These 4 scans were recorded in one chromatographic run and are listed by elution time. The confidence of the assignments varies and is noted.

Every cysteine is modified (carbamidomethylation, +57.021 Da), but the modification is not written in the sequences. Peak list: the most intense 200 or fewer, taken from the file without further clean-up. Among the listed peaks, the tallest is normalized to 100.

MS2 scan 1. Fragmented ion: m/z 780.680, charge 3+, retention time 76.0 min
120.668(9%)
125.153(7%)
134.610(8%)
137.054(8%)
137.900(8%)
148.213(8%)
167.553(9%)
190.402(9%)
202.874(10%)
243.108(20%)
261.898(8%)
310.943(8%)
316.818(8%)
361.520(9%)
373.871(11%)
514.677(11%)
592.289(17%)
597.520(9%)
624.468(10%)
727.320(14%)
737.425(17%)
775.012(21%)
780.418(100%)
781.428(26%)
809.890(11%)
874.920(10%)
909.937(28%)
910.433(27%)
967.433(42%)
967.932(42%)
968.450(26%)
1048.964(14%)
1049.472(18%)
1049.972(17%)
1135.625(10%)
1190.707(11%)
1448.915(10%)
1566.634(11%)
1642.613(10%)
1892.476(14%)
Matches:
1. GANYDAEEM(ox)AHDDKPLYK(succ)R via the M+1 peak	long shot
2. GANYDAEEM(ox)AHDDK(succ)PLYKR via the M+1 peak	long shot
Labelled peaks (best match):
mz,ion
243.108,b3
809.890,y12²⁺
909.937,y14²⁺
910.433,y14²⁺ 13C
967.433,y15²⁺
967.932,y15²⁺ 13C
1048.964,y16²⁺
1049.472,y16²⁺ 13C
1049.972,y16²⁺ 13C2
1642.613,b15-H2O

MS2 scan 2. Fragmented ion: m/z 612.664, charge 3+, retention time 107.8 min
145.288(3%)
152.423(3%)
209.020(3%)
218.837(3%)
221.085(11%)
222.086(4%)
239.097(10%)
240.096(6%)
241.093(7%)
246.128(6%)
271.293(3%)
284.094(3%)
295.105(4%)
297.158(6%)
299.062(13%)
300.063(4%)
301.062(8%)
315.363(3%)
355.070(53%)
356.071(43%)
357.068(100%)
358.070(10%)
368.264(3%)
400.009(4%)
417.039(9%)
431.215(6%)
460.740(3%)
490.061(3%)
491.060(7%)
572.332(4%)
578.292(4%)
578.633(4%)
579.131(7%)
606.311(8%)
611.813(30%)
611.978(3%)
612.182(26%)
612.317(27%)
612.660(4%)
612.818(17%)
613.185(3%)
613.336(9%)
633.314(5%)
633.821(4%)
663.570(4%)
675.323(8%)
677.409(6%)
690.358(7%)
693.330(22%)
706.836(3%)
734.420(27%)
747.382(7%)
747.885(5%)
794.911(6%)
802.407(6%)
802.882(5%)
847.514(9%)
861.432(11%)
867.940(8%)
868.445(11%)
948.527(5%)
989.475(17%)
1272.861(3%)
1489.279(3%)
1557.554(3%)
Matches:
1. RGQTYSPAQIGGFVLNK	very likely
Modified residues: none | Theoretical neutral mass: 1834.9690 Da | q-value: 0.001 | Protein match: Import motor subunit, mitochondrial (SSC1, P0CS90) | Position in protein: 134-150 | Organism: Saccharomyces cerevisiae | Termini: one end was not made by the enzyme
Labelled peaks:
mz,ion
297.158,PAQ internal
431.215,b8²⁺
572.332,y11²⁺
606.311,b5
675.323,b6-H2O
677.409,y6
693.330,b6
734.420,y7
847.514,y8
861.432,b8
989.475,b9

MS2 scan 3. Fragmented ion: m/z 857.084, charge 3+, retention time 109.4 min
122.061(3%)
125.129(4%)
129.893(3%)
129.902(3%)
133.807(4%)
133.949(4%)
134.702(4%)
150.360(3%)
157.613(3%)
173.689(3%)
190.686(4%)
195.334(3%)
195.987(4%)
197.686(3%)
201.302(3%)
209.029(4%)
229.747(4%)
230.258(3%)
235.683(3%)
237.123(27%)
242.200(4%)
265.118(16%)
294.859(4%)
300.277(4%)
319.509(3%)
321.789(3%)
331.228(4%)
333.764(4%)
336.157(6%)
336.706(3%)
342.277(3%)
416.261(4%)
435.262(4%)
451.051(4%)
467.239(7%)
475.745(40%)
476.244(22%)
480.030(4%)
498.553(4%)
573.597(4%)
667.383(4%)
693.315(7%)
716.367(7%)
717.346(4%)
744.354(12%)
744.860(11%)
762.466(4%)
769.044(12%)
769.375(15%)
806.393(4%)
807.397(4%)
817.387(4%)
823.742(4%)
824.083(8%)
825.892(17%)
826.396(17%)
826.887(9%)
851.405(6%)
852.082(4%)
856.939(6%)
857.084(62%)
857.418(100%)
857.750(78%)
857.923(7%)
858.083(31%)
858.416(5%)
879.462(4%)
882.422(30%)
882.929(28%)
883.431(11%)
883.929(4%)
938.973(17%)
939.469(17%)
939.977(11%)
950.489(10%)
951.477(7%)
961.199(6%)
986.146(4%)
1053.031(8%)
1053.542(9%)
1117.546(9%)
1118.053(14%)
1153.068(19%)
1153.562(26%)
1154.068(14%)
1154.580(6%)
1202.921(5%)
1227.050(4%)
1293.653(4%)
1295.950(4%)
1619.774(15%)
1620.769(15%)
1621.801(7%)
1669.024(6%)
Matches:
1. TYAEK(succ)ILYGHLDDPHGQDIQR	very likely
Modified residues: succinylation on K5 | Theoretical neutral mass: 2568.2245 Da | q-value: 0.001 | Protein match: Aconitate hydratase, mitochondrial (ACO1, P19414) | Position in protein: 60-80 | Organism: Saccharomyces cerevisiae | Termini: one end was not made by the enzyme
Labelled peaks:
mz,ion
237.123,a2
265.118,b2
336.157,b3
416.261,y3
467.239,y8-NH3²⁺
475.745,y8²⁺
476.244,y8²⁺ 13C
693.315,b5
716.367,y6
744.354,y13²⁺
744.860,y13²⁺ 13C
769.044,y19³⁺
769.375,y19³⁺ 13C
806.393,b6
807.397,b6 13C
817.387,y14-NH3²⁺
825.892,y14²⁺
826.396,y14²⁺ 13C
851.405,parent-NH3³⁺
857.084,parent³⁺
857.418,parent³⁺ 13C
857.750,parent³⁺ 13C2
858.083,parent³⁺ 13C3
882.422,y15²⁺
882.929,y15²⁺ 13C
883.431,y15²⁺ 13C2
883.929,y15²⁺ 13C3
938.973,y16²⁺
939.469,y16²⁺ 13C
939.977,y16²⁺ 13C2
950.489,y8
1053.031,y17²⁺
1053.542,y17²⁺ 13C
1117.546,y18²⁺
1118.053,y18²⁺ 13C
1153.068,y19²⁺
1153.562,y19²⁺ 13C
1154.068,y19²⁺ 13C2
1154.580,y19²⁺ 13C3
1619.774,b13
1620.769,b13 13C

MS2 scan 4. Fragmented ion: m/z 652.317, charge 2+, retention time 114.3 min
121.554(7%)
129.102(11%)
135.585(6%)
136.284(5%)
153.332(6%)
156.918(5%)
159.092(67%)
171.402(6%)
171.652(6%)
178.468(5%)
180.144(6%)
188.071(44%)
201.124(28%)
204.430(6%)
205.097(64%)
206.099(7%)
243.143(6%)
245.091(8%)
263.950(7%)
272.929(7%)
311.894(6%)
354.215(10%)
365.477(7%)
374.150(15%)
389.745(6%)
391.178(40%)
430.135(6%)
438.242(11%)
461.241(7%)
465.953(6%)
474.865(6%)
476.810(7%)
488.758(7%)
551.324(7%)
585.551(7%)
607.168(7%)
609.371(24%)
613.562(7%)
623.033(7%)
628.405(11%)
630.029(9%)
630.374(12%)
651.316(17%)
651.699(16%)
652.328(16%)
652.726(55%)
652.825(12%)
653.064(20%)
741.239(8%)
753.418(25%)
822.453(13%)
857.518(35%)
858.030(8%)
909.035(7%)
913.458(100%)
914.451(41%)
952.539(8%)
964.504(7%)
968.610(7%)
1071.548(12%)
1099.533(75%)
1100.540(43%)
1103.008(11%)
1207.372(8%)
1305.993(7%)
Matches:
1. KPQVGVGSCWW	near certain
Modified residues: only the fixed ones | Theoretical neutral mass: 1302.6179 Da | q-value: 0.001 | Protein match: Dihydroxy-acid dehydratase, mitochondrial (ILV3, P39522) | Position in protein: 55-65 | Organism: Saccharomyces cerevisiae | Termini: one end was not made by the enzyme
Labelled peaks:
mz,ion
159.092,immonium W
205.097,y1
206.099,y1 13C
354.215,b3
391.178,y2
609.371,b6
753.418,b8
913.458,b9
1099.533,b10
1100.540,b10 13C

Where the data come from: Origin (species): Saccharomyces cerevisiae. The study maps lysine succinylation of proteins in purified mitochondria of Saccharomyces cerevisiae. Mitoplasts from wild type and an LSC1 deletion strain (succinyl-CoA ligase subunit) were analysed in biological triplicates, with anti-succinyllysine enrichment and a protein background aliquot. The sample: material: mitochondria (mitoplasts); genotype: wild type; extract: anti-succinyllysine enrichment. Proteolysis was carried out with trypsin. Mass spectrometer LTQ Orbitrap Elite, fragmentation HCD.